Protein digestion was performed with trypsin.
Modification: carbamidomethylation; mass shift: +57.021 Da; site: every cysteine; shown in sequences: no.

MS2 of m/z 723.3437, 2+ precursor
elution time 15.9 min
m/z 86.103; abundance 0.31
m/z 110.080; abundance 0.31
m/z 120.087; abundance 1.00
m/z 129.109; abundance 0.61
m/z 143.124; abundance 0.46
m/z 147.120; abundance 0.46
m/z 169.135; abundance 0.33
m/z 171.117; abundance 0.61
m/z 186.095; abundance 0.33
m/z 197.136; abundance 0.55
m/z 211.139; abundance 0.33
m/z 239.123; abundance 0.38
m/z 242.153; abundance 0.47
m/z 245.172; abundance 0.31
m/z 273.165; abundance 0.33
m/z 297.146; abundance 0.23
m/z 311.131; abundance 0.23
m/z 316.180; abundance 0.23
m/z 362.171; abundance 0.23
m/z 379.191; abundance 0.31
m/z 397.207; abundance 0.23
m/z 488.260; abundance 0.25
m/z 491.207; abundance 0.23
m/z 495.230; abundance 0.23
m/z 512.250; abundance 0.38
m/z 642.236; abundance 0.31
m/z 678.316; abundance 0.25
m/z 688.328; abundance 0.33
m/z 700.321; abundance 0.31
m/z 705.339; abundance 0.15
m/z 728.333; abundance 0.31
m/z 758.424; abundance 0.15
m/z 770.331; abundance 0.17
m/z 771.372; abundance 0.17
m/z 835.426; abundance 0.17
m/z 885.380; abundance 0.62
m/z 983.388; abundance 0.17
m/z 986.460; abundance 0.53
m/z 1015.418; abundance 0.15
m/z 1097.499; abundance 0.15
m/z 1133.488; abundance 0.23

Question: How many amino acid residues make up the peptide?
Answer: It contains 14 residues.

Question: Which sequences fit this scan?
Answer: GLAAFTNASTN[Deamidated]SYK (secure)

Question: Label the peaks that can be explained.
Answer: a2 (143.124) | b2 (171.117) | b3 (242.153) | y3-H2O (379.191) | y3 (397.207) | y4-NH3 (495.230) | y4 (512.250) | y6 (700.321) | y7 (771.372) | y8 (885.380) | y9 (986.460) | y10 (1133.488)